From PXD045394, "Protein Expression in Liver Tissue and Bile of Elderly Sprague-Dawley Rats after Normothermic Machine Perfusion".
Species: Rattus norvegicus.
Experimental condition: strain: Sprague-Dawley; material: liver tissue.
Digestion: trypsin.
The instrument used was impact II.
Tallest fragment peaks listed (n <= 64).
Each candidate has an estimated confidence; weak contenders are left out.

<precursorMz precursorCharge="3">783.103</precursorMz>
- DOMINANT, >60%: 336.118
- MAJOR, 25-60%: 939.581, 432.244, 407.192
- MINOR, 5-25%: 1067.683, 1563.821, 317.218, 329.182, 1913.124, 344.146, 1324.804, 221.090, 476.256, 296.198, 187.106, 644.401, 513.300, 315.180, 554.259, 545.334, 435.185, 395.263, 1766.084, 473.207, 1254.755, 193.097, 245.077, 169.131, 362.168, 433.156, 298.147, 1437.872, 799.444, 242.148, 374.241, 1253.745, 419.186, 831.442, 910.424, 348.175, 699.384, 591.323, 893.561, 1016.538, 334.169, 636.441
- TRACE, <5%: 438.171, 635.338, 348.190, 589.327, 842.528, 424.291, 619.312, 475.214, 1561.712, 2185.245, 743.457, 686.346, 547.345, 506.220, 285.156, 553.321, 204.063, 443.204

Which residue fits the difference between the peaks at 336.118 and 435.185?
The residue mass of valine (V) is 99.068, which matches the gap of 99.067.

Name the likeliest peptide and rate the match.
YGDVFSLQIAWKPVVVIN[+0.9840]GLK 99%

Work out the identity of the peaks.
317.218 y3
432.244 y4
545.334 y5
644.401 y6
743.457 y7
842.528 y8
939.581 y9
1067.683 y10
1253.745 y11
1324.804 y12
1437.872 y13
1766.084 y16
1913.124 y17
221.090 b2
336.118 b3
435.185 b4
910.424 b8
193.097 a2
407.192 a4
242.148 LQ internal
296.198 PVV internal
315.180 WK internal
329.182 SLQ internal
348.190 FSL internal
362.168 DVF internal
395.263 PVVV internal
424.291 KPVV internal
1254.755 y11+i

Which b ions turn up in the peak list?
b2, b3, b4 and b8.

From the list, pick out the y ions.
y3, y4, y5, y6, y7, y8, y9, y10, y11, y12, y13, y16 and y17.

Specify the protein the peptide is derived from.
Cytochrome P450 2D26 (Cyp2d26, P10634), residues 68 to 88.